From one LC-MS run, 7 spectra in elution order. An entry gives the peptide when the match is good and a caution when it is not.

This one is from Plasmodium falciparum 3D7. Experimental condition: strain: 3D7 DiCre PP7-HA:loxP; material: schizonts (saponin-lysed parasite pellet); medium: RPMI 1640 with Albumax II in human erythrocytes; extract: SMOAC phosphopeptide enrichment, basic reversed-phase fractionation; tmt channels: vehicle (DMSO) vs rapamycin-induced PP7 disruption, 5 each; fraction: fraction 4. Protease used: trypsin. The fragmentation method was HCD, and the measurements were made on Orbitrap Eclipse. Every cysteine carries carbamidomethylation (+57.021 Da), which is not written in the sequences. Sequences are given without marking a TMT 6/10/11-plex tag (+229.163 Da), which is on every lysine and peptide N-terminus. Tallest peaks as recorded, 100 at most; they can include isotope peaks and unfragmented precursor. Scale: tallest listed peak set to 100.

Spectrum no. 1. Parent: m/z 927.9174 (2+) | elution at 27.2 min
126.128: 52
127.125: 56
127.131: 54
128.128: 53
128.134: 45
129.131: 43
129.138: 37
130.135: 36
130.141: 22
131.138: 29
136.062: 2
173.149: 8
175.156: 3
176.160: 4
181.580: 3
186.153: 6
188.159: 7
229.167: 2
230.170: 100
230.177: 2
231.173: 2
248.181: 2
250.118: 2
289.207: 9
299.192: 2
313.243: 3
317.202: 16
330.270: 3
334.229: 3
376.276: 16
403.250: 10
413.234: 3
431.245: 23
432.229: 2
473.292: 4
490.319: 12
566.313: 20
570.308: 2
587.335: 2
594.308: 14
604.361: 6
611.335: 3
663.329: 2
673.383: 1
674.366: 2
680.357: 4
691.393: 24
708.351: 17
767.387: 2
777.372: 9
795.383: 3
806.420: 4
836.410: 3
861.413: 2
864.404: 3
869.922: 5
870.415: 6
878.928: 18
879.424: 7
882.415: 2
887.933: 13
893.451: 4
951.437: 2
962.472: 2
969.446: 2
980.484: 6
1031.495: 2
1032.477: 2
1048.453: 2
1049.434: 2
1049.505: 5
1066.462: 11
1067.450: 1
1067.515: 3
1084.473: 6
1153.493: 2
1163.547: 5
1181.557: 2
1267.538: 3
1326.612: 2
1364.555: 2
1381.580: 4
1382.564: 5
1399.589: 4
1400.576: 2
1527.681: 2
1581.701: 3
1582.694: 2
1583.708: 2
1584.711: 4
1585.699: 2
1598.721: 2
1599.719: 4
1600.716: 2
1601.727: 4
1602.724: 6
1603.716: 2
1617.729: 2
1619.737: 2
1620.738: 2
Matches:
#1 SNYNSSS(+79.97)DSNNK - 0.40
#2 SNYNSS(+79.97)SDSNNK - 0.30
#3 SNYNS(+79.97)SSDSNNK - 0.30
These differ only in where the modification sits.
Protein's organism: Plasmodium falciparum
Labelled peaks, assuming the first:
126.128 → tag reporter
127.125 → tag reporter
127.131 → tag reporter
128.128 → tag reporter
128.134 → tag reporter
129.131 → tag reporter
129.138 → tag reporter
130.135 → tag reporter
130.141 → tag reporter
131.138 → tag reporter
230.170 → intact tag
231.173 → intact tag iso1
289.207 → a1
317.202 → b1
376.276 → y1
403.250 → a2
413.234 → b2-18
431.245 → b2
473.292 → y2-17
490.319 → y2
566.313 → a3
587.335 → y3-17
594.308 → b3
604.361 → y3
673.383 → y4-18
674.366 → y4-17
680.357 → a4
691.393 → y4
708.351 → b4
767.387 → a5
777.372 → b5-18
795.383 → b5
806.420 → y5
864.404 → b6-18
878.928 → precursor-98^2
879.424 → precursor-98^2 iso1
882.415 → b6
951.437 → b7-98
962.472 → y7-98
1049.505 → y8-98
1066.462 → b8-98
1153.493 → b9-98
1163.547 → y9-98
1267.538 → b10-98
1326.612 → y10-98
1381.580 → b11-98

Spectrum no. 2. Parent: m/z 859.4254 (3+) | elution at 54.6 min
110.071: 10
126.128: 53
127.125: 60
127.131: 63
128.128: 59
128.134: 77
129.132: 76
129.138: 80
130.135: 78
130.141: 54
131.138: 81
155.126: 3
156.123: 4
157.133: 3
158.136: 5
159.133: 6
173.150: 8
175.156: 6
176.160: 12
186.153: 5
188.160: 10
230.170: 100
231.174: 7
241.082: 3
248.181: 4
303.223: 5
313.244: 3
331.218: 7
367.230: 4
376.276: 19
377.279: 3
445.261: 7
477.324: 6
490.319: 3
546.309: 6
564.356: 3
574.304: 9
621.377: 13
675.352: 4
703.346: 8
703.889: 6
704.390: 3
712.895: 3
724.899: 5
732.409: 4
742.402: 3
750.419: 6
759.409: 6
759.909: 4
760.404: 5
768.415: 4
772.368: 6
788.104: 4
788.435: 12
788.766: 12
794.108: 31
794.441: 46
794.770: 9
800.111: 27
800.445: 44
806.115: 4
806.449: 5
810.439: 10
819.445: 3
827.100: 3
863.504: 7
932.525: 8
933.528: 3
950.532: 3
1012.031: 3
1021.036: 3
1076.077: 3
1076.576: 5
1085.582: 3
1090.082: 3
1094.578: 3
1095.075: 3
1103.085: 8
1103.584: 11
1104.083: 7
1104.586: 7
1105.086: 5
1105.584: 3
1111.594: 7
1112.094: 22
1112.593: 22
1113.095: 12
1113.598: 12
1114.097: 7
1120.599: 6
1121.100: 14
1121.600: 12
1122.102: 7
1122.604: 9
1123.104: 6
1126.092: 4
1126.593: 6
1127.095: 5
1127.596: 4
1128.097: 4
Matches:
#1 TNEES(+79.97)YKRS(+79.97)IEGSTK - 0.95
Elemental formula: C95[13C]12H179N24[15N]3O41P2 | Calculated mass: 2575.2541 Da | Protein's organism: Plasmodium falciparum | Order taken from the database: S5-S9
Labelled peaks:
126.128 → tag reporter
127.125 → tag reporter
127.131 → tag reporter
128.128 → tag reporter
128.134 → tag reporter
129.132 → tag reporter
129.138 → tag reporter
130.135 → tag reporter
130.141 → tag reporter
131.138 → tag reporter
230.170 → intact tag
231.174 → intact tag iso1
303.223 → a1
331.218 → b1
376.276 → y1
377.279 → y1 iso1
445.261 → b2
477.324 → y2
546.309 → a3
564.356 → y3
574.304 → b3
621.377 → y4
675.352 → a4
703.346 → b4
724.899 → b8-98^2
732.409 → y5-18
750.419 → y5
772.368 → b5-98
863.504 → y6
932.525 → y7-98
933.528 → y7-98 iso1

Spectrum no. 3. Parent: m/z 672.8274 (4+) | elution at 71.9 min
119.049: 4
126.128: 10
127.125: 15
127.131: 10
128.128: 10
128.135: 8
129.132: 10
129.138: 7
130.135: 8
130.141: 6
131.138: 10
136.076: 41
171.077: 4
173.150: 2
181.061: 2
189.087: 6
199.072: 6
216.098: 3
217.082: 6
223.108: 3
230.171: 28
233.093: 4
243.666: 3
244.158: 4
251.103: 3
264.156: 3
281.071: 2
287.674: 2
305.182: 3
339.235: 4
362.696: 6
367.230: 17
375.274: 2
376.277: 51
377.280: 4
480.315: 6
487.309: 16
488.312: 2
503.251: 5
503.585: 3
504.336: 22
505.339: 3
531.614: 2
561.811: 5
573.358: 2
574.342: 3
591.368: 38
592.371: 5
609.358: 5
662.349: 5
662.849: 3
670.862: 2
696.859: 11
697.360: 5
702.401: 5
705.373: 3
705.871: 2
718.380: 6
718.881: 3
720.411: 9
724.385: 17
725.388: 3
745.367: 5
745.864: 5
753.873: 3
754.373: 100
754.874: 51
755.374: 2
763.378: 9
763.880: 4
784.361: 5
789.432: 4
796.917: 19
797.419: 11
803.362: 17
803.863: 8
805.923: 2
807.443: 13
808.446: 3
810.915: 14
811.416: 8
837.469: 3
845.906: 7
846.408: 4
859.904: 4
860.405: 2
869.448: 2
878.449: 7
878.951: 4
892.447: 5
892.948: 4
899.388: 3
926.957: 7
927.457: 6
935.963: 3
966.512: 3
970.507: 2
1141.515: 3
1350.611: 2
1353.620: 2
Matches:
#1 HLEDLERSNS(+79.97)DIYSESQK - 0.98
Elemental formula: C105[13C]8H181N28[15N]2O43P | Calculated mass: 2687.2845 Da | Protein's organism: Plasmodium falciparum | Order taken from the database: S8-N9, S10-D11
Labelled peaks:
126.128 → tag reporter
127.125 → tag reporter
127.131 → tag reporter
128.128 → tag reporter
128.135 → tag reporter
129.132 → tag reporter
129.138 → tag reporter
130.135 → tag reporter
130.141 → tag reporter
131.138 → tag reporter
136.076 → Imm-Y
189.087 → internal SE-28
199.072 → internal SE-18
216.098 → internal SQ
217.082 → internal SE
223.108 → internal YS-28
230.171 → intact tag
233.093 → internal YS-18
244.158 → y2-17^2
251.103 → internal YS
287.674 → y3-17^2
305.182 → b3^2
339.235 → a1
362.696 → b4^2
367.230 → b1
376.277 → y1
377.280 → y1 iso1
480.315 → b2
487.309 → y2-17
488.312 → y2-17 iso1
504.336 → y2
505.339 → y2 iso1
561.811 → b7^2
573.358 → y3-18
574.342 → y3-17
591.368 → y3
592.371 → y3 iso1
609.358 → b3
662.349 → b9^2
662.849 → b9^2 iso1
696.859 → b10-98^2
697.360 → b10-98^2 iso1
702.401 → y4-18
720.411 → y4
724.385 → b4
725.388 → b4 iso1
754.373 → b11-98^2
754.874 → b11-98^2 iso1
755.374 → b11-98^2 iso2
789.432 → y5-18
803.362 → b11^2
803.863 → b11^2 iso1
807.443 → y5
808.446 → y5 iso1
810.915 → b12-98^2
811.416 → b12-98^2 iso1
837.469 → b5
859.904 → b12^2
860.405 → b12^2 iso1
892.447 → b13-98^2
892.948 → b13-98^2 iso1
935.963 → b14-98^2
966.512 → b6
970.507 → y6

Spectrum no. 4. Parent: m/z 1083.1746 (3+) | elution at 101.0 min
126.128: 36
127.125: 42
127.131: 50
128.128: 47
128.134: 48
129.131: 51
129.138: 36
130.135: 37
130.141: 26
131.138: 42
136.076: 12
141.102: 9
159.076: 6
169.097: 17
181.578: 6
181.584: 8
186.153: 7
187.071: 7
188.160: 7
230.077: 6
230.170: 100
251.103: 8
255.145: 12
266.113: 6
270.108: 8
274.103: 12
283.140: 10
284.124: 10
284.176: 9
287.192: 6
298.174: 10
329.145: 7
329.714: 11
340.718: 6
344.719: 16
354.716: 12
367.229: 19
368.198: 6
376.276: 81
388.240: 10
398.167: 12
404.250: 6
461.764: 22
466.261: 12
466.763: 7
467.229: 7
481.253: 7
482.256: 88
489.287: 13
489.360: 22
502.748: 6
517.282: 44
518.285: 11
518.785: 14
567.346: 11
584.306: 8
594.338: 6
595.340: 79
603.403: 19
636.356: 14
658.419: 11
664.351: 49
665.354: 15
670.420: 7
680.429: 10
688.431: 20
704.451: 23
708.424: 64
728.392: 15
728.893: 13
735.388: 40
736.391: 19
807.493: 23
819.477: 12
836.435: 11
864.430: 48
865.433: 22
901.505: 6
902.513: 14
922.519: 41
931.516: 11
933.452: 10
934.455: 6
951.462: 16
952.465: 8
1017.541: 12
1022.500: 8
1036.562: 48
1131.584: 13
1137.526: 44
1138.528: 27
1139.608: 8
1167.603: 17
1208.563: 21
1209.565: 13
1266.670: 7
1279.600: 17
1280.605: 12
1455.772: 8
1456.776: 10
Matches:
#1 HDIIVDNMVNS(+79.97)VDYQNDM(+15.99)DTNIK - 0.55
#2 HDIIVDNMVNSVDY(+79.97)QNDM(+15.99)DTNIK - 0.40
These differ only in where the modification sits.
Protein's organism: Plasmodium falciparum
Labelled peaks, assuming the first:
126.128 → tag reporter
127.125 → tag reporter
127.131 → tag reporter
128.128 → tag reporter
128.134 → tag reporter
129.131 → tag reporter
129.138 → tag reporter
130.135 → tag reporter
130.141 → tag reporter
131.138 → tag reporter
136.076 → Imm-Y
230.077 → internal DN
230.170 → intact tag
298.174 → b3^2
329.145 → internal VDN
354.716 → b4^2
367.229 → b1
376.276 → y1
404.250 → b5^2
461.764 → b6^2
482.256 → b2
489.360 → y2
518.785 → b7^2
567.346 → a3
584.306 → b8^2
595.340 → b3
603.403 → y3
680.429 → a4
704.451 → y4
708.424 → b4
807.493 → b5
819.477 → y5
902.513 → y6-64
922.519 → b6
1017.541 → y7-64
1036.562 → b7
1131.584 → y8-64
1139.608 → a8
1167.603 → b8
1266.670 → b9

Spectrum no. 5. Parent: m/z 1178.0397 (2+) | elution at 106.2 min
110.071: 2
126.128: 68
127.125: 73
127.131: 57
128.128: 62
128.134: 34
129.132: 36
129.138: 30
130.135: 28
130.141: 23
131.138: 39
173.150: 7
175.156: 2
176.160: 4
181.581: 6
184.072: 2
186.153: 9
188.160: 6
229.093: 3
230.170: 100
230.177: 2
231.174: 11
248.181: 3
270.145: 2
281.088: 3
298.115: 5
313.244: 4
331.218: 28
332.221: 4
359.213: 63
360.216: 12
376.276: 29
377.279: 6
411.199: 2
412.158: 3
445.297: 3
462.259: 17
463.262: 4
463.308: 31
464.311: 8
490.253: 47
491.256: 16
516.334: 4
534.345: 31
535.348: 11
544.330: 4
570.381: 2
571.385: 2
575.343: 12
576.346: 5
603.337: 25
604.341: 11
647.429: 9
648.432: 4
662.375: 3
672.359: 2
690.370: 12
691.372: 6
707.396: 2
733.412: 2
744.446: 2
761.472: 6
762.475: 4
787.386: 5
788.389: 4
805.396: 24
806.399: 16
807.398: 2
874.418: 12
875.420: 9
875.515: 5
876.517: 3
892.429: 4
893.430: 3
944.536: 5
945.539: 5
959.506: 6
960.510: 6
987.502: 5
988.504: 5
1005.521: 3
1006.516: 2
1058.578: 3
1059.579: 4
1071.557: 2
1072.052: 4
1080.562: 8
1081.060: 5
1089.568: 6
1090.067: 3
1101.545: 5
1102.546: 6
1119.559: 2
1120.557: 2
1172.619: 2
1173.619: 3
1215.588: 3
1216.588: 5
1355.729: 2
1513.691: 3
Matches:
#1 EMLSDS(+79.97)LNNS(+79.97)NNIASK - 0.99
Elemental formula: C85[13C]8H159N23[15N]2O39P2S | Calculated mass: 2354.0632 Da | Protein's organism: Plasmodium falciparum | Order taken from the database: S6-S10
Labelled peaks:
126.128 → tag reporter
127.125 → tag reporter
127.131 → tag reporter
128.128 → tag reporter
128.134 → tag reporter
129.132 → tag reporter
129.138 → tag reporter
130.135 → tag reporter
130.141 → tag reporter
131.138 → tag reporter
229.093 → internal NN
230.170 → intact tag
231.174 → intact tag iso1
281.088 → internal S(+79.97)L
331.218 → a1
332.221 → a1 iso1
359.213 → b1
360.216 → b1 iso1
376.276 → y1
377.279 → y1 iso1
445.297 → y2-18
462.259 → a2
463.262 → a2 iso1
463.308 → y2
464.311 → y2 iso1
490.253 → b2
491.256 → b2 iso1
516.334 → y3-18
534.345 → y3
535.348 → y3 iso1
575.343 → a3
576.346 → a3 iso1
603.337 → b3
604.341 → b3 iso1
647.429 → y4
648.432 → y4 iso1
662.375 → a4
672.359 → b4-18
690.370 → b4
691.372 → b4 iso1
744.446 → y5-17
761.472 → y5
762.475 → y5 iso1
787.386 → b5-18
788.389 → b5-18 iso1
805.396 → b5
806.399 → b5 iso1
807.398 → b5 iso2
874.418 → b6-98
875.420 → b6-98 iso1
875.515 → y6
876.517 → y6 iso1
944.536 → y7-98
945.539 → y7-98 iso1
987.502 → b7-98
988.504 → b7-98 iso1
1058.578 → y8-98
1059.579 → y8-98 iso1
1101.545 → b8-98
1102.546 → b8-98 iso1
1172.619 → y9-98
1173.619 → y9-98 iso1
1215.588 → b9-98

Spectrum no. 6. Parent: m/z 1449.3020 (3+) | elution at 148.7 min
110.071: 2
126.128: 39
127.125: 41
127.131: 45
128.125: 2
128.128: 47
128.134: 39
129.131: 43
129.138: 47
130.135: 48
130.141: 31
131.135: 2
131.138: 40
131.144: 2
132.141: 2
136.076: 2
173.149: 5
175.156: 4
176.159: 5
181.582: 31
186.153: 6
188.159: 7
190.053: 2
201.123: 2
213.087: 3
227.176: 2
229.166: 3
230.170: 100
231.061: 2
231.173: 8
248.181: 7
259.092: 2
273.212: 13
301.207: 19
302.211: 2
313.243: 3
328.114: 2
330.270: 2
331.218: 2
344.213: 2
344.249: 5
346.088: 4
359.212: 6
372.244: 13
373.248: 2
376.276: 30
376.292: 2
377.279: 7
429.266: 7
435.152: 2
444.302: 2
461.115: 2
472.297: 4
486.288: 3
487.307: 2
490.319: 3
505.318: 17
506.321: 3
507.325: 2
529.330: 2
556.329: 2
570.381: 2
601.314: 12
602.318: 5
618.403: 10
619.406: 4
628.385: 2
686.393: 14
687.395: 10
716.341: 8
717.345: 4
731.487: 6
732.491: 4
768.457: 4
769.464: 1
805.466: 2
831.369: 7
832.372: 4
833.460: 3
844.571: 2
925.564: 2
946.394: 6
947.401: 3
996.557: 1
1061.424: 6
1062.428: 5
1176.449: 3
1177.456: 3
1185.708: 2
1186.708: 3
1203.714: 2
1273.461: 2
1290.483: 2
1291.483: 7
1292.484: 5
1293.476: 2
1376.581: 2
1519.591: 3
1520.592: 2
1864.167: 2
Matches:
#1 AAGGDDDDDNDIDLFGDDDDNT(+79.97)KDS(+79.97)ASNLLLEK - 0.45
#2 AAGGDDDDDNDIDLFGDDDDNT(+79.97)KDSAS(+79.97)NLLLEK - 0.40
#3 AAGGDDDDDNDIDLFGDDDDNTKDS(+79.97)AS(+79.97)NLLLEK - 0.10
These differ only in where the modification sits.
Protein's organism: Plasmodium falciparum
Labelled peaks, assuming the first:
126.128 → tag reporter
127.125 → tag reporter
127.131 → tag reporter
128.125 → tag reporter
128.128 → tag reporter
128.134 → tag reporter
129.131 → tag reporter
129.138 → tag reporter
130.135 → tag reporter
130.141 → tag reporter
131.135 → tag reporter
131.138 → tag reporter
131.144 → tag reporter
132.141 → tag reporter iso1
230.170 → intact tag
231.173 → intact tag iso1
273.212 → a1
301.207 → b1
302.211 → b1 iso1
344.249 → a2
346.088 → internal DDD
372.244 → b2
373.248 → b2 iso1
376.276 → y1
377.279 → y1 iso1
429.266 → b3
435.152 → internal FGDD
461.115 → internal DDDD
486.288 → b4
487.307 → y2-18
505.318 → y2
506.321 → y2 iso1
507.325 → y2 iso2
601.314 → b5
602.318 → b5 iso1
618.403 → y3
619.406 → y3 iso1
716.341 → b6
717.345 → b6 iso1
731.487 → y4
732.491 → y4 iso1
831.369 → b7
832.372 → b7 iso1
844.571 → y5
946.394 → b8
947.401 → b8 iso1
1061.424 → b9
1062.428 → b9 iso1
1185.708 → y9-98
1186.708 → y9-98 iso1
1273.461 → b11-17
1290.483 → b11

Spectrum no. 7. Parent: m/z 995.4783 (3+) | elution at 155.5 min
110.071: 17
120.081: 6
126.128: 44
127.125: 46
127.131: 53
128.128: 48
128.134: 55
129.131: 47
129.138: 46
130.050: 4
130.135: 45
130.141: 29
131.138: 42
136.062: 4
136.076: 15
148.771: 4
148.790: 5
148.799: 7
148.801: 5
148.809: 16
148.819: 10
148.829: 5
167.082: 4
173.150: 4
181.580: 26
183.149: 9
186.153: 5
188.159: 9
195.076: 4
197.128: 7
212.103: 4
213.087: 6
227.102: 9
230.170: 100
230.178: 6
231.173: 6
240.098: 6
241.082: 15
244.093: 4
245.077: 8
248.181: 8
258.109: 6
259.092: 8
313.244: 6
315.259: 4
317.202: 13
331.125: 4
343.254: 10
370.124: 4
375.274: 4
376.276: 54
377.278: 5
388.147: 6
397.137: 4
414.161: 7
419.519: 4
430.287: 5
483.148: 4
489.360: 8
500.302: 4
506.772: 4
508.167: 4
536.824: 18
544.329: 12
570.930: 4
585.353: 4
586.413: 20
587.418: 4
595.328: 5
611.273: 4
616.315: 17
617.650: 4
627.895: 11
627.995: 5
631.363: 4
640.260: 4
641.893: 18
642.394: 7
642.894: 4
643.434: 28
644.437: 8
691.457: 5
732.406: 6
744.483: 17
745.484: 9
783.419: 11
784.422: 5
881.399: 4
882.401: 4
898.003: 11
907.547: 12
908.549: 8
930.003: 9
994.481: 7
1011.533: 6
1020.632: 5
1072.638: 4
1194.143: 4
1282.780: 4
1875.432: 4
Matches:
#1 ISNSS(+79.97)T(+79.97)IDEIEEEQLYTGPLK - 0.90
#2 ISNS(+79.97)S(+79.97)TIDEIEEEQLYTGPLK - 0.05
These differ only in where the modification sits.
Elemental formula: C118[13C]8H206N26[15N]2O50P2 | Calculated mass: 2983.4122 Da | Protein's organism: Plasmodium falciparum | Order taken from the database: S5-Q14
Labelled peaks, assuming the first:
126.128 → tag reporter
127.125 → tag reporter
127.131 → tag reporter
128.128 → tag reporter
128.134 → tag reporter
129.131 → tag reporter
129.138 → tag reporter
130.135 → tag reporter
130.141 → tag reporter
131.138 → tag reporter
136.076 → Imm-Y
230.170 → intact tag
231.173 → intact tag iso1
315.259 → a1
343.254 → b1
376.276 → y1
377.278 → y1 iso1
430.287 → b2
489.360 → y2
544.329 → b3
586.413 → y3
587.418 → y3 iso1
631.363 → b4
643.434 → y4
644.437 → y4 iso1
744.483 → y5
745.484 → y5 iso1
881.399 → b6-98
882.401 → b6-98 iso1
907.547 → y6
908.549 → y6 iso1
1020.632 → y7